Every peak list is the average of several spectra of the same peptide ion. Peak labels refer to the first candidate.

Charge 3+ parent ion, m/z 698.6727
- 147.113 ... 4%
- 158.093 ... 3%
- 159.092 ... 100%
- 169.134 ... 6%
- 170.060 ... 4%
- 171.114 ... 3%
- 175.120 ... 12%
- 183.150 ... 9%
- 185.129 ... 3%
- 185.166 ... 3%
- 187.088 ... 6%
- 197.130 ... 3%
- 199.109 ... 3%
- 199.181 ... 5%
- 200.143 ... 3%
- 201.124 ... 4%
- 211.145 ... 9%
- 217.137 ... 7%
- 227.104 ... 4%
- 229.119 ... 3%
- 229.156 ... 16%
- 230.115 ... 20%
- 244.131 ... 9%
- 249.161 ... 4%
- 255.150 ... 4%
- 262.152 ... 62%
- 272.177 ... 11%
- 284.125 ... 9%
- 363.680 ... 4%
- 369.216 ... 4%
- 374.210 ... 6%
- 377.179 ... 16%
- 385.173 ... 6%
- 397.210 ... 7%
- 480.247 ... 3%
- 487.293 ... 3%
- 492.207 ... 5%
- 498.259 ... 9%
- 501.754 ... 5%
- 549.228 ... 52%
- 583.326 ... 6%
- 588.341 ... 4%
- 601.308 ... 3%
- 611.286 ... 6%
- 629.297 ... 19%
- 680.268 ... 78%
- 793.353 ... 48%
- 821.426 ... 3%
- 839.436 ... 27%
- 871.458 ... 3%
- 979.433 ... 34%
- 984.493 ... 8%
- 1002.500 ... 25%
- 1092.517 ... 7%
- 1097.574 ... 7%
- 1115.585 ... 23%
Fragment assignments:
159.092	immonium W
680.268	y(6)
262.152	y(2)
549.228	y(5)
793.353	y(7)
979.433	y(8)
839.436	b(8)
1002.500	b(9)
1115.585	b(10)
629.297	b(6)
377.179	y(3)
175.120	y(1)
284.125	int(PAD)
498.259	b(5)
183.150	int(PL-CO)
211.145	int(PL)
984.493	b(9)-H2O
1092.517	y(9)
397.210	int(PADI)
1097.574	b(10)-H2O
611.286	b(6)-H2O
385.173	b(4)
374.210	int(PLY)
492.207	y(4)
201.124	int(DI-CO)
158.093	y(1)-NH3
487.293	int(PLYL)
821.426	b(8)-H2O
199.109	b(2)
171.114	a(2)
601.308	a(6)
480.247	b(5)-H2O
229.119	int(DI)
Best candidate: TPADIMPLYLWLMGDDSR
Confidence: firm, 99%
Modifications: none
Calculated monoisotopic mass: 2092.9962 Da
Protein match: Uncharacterized oxidoreductase YciK (yciK, P31808)
Location: 216-233
Order not shown by the fragments: T1-P2, A3-D4, P7-L8

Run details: The biological source of the sample is Escherichia coli. Method used for fragmentation: HCD.